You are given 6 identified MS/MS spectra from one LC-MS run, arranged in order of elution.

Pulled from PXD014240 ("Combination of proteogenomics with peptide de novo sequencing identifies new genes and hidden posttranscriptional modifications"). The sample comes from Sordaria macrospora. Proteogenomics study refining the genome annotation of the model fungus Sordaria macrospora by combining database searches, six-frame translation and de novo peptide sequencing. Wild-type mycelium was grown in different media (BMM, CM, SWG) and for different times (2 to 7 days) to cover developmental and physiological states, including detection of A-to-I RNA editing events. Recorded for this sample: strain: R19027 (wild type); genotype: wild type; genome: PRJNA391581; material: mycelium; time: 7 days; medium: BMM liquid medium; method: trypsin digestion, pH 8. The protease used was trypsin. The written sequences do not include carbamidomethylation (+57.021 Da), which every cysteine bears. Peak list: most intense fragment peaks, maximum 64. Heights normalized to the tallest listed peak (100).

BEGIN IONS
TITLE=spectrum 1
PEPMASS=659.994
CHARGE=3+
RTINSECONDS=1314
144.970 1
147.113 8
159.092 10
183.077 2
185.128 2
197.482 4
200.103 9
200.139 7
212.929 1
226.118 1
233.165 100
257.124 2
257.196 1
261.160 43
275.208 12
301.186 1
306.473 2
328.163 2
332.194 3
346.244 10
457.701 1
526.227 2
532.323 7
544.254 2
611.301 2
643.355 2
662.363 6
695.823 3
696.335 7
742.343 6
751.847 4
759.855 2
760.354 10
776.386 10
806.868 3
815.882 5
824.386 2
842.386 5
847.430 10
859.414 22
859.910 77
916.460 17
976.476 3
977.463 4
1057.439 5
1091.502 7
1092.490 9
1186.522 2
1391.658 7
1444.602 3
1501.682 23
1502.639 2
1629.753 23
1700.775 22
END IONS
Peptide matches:
1. FLAQQGNKDEADEWAKK (prob. 99%)
Interpreted peaks:
ion	m/z
y1	147.113
y2	275.208
y3	346.244
y4	532.323
y6	776.386
y7	847.430
y8	976.476
y9	1091.502
y12^2	695.823
y13^2	759.855
y15^2	859.414
b2	261.160
b3	332.194
y2-H2O	257.196
y5-H2O	643.355
y13-NH3	1501.682
y14-NH3	1629.753
y15-NH3	1700.775
b7-NH3	742.343
a2	233.165
LA internal	185.128
AQ internal	200.103
AK internal	200.139
QQ internal	257.124
AQQ internal	328.163
W immonium	159.092

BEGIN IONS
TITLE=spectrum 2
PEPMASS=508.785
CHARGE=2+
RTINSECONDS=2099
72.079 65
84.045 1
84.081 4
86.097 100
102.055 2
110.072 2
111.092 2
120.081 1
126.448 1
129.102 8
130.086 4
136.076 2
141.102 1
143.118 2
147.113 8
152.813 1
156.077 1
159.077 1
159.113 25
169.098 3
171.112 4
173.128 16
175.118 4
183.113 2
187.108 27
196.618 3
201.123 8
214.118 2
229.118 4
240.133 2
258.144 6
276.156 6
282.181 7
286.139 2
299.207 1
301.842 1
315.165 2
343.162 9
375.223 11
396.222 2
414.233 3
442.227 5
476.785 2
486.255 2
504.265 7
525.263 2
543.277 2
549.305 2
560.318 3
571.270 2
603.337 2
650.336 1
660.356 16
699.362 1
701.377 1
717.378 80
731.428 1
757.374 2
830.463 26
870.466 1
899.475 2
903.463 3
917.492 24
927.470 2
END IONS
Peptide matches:
1. VSIGGVEVEK (prob. 99%)
Interpreted peaks:
ion	m/z
y1	147.113
y2	276.156
y3	375.223
y4	504.265
y5	603.337
y6	660.356
y7	717.378
y8	830.463
y9	917.492
b2	187.108
b5	414.233
b9	870.466
y1-H2O	129.102
y1-NH3	130.086
y2-H2O	258.144
y4-H2O	486.255
y7-H2O	699.362
y9-H2O	899.475
b2-H2O	169.098
b3-H2O	282.181
b5-H2O	396.222
a2	159.113
IG-CO internal	143.118
IG internal	171.112
SI-CO internal	173.128
SI-H2O internal	183.113
SI internal	201.123
GGV internal	214.118
VE internal	229.118
GVE internal	286.139
SIGG internal	315.165
GGVE internal	343.162
V immonium	72.079
E-H2O immonium	84.045
K-NH3 immonium	84.081
L/I immonium	86.097
E immonium	102.055

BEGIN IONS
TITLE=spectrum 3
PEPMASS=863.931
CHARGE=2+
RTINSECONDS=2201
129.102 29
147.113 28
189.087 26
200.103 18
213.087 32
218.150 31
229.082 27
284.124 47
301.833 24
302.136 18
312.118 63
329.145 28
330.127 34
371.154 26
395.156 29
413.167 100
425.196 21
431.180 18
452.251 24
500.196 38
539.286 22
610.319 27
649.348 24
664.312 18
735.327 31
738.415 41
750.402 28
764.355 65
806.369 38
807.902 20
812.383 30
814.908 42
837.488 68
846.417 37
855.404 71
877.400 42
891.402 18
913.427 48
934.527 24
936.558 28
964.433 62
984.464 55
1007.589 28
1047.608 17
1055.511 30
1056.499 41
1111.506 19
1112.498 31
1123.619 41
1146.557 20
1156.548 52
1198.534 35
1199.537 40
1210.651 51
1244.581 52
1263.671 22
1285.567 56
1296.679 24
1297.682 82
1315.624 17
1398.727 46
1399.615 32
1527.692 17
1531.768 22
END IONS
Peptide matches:
1. [Acetyl]-ADTTSSDAVVKASYAAK (prob. 99%)
Interpreted peaks:
ion	m/z
y1	147.113
y2	218.150
y4	452.251
y5	539.286
y6	610.319
y7	738.415
y8	837.488
y9	936.558
y10	1007.589
y13	1296.679
b2	229.082
b3	330.127
b4	431.180
y1-H2O	129.102
b3-H2O	312.118
b4-H2O	413.167
b5-H2O	500.196
a3	302.136
Likely also present: LSPDASTAATSSADFSAK, charge 2, m/z 863.91; its peaks: y8 812.383, y9 913.427, y10 984.464, y12 1156.548

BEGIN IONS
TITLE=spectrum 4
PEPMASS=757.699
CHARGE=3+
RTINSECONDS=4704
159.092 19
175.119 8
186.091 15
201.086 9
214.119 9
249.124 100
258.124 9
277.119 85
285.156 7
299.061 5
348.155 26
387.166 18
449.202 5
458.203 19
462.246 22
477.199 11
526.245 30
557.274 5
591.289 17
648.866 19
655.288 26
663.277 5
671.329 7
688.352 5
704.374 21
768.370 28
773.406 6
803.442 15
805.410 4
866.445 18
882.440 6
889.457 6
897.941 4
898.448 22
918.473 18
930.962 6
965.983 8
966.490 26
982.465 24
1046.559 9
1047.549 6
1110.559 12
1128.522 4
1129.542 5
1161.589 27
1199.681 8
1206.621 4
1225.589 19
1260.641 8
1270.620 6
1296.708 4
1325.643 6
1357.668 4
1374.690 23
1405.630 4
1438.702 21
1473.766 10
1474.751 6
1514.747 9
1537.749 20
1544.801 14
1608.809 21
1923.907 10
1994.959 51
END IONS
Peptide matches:
1. FEAEWAVNVDKDVLEGFM[Oxidation]R (prob. 99%)
Interpreted peaks:
ion	m/z
y1	175.119
y4	526.245
y5	655.288
y6	768.370
y8	982.465
y9	1110.559
y10	1225.589
y12	1438.702
y14	1608.809
y15^2	897.941
y16	1923.907
y17	1994.959
b2	277.119
b3	348.155
b4	477.199
b5	663.277
y4-CH4SO	462.246
y5-CH4SO	591.289
y6-CH4SO	704.374
y7-CH4SO	803.442
y8-CH4SO	918.473
y9-CH4SO	1046.559
y10-CH4SO	1161.589
y13-CH4SO	1473.766
y14-CH4SO	1544.801
a2	249.124
a4	449.202
EA internal	201.086
VN internal	214.119
WA internal	258.124
AVN internal	285.156
AEW internal	387.166
AEWA internal	458.203
W immonium	159.092

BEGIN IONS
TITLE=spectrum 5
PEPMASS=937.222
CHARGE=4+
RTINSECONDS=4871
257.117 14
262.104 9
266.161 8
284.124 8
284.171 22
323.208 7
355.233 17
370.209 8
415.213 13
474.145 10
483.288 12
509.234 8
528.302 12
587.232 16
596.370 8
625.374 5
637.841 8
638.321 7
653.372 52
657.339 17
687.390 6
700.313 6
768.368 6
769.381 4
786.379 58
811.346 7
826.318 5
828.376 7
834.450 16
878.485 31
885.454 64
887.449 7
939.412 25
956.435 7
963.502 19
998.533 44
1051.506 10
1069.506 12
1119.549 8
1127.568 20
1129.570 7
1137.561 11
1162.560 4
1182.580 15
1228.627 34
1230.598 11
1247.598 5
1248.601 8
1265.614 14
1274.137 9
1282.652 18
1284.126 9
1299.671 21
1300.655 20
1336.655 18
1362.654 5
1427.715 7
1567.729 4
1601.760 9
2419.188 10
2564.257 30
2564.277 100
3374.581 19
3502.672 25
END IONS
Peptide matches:
1. LLQQLDDENIPPKHNIFESSQATELVEELMHK (prob. 99%)
Interpreted peaks:
ion	m/z
y2	284.171
y3	415.213
y4	528.302
y5	657.339
y6	786.379
y7	885.454
y8	998.533
y9	1127.568
y10	1228.627
y11	1299.671
y12	1427.715
y14	1601.760
y22	2564.277
y22^2	1282.652
b3	355.233
b4	483.288
b5	596.370
b9	1069.506
b10	1182.580
y2-H2O	266.161
y6-H2O	768.368
y22-NH3^2	1274.137
y29-NH3	3374.581
y30-NH3	3502.672
b9-H2O	1051.506
PPK internal	323.208
LQQ internal	370.209
DDEN internal	474.145
PPKHNI internal	687.390

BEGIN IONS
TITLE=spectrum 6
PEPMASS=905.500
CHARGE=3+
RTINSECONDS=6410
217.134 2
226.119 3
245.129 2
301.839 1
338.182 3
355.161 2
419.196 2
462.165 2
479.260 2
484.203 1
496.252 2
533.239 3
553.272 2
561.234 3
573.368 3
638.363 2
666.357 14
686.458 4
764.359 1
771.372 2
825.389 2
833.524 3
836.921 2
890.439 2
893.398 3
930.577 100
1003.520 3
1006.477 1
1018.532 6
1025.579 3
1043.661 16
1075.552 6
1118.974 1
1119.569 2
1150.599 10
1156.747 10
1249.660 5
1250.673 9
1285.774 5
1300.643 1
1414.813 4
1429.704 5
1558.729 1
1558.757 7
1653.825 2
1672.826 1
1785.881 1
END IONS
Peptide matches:
1. GISSAHLPPSAGPQEELIPFLATLLR (prob. 90%)
Interpreted peaks:
ion	m/z
y5	573.368
y6	686.458
y7	833.524
y8	930.577
y9	1043.661
y10	1156.747
y11	1285.774
y12	1414.813
b6	553.272
b7	666.357
b11	1018.532
b12	1075.552
b15	1429.704
b16	1558.757
b16-NH3^2	771.372
b17-H2O	1653.825
a7	638.363
PF-CO internal	217.134
PQ internal	226.119
PF internal	245.129
PQE internal	355.161
PQEE internal	484.203